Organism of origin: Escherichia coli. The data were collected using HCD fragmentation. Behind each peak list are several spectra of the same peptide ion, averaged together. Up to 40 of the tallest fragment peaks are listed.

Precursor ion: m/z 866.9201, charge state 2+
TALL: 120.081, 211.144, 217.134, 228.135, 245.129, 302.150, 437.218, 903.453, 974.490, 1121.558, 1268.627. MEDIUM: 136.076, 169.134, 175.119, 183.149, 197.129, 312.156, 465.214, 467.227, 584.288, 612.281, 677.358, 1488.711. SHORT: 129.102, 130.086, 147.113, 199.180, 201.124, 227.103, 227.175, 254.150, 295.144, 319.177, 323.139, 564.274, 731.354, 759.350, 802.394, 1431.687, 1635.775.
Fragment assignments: imm(F) = 120.081, imm(Y) = 136.076, y_1 = 175.119, int(LS) = 201.124, a_2 = 217.134, int(PE) = 227.103, b_2 = 245.129, int(FF) = 295.144, b_3 = 302.150, a_4 = 437.218, b_4 = 465.214, y_5 = 564.274, a_5 = 584.288, b_5 = 612.281, y_6 = 677.358, a_6 = 731.354, b_6 = 759.350, y_8 = 903.453, y_9 = 974.490, y_10 = 1121.558, y_11 = 1268.627, y_12 = 1431.687, y_13 = 1488.711, y_14 = 1635.775
Potential peptides:
* PFGYFFAPELSTSNR 0.99
Modified residues: none
Formula: C82H113N19O23
Calculated monoisotopic mass: 1731.8257 Da
Bond coverage: 10 of 14
From protein: D-2-hydroxyglutarate dehydrogenase (ydiJ, P77748)
Location: 137-151
Residues the ladder does not order: P8-E9, S11-N14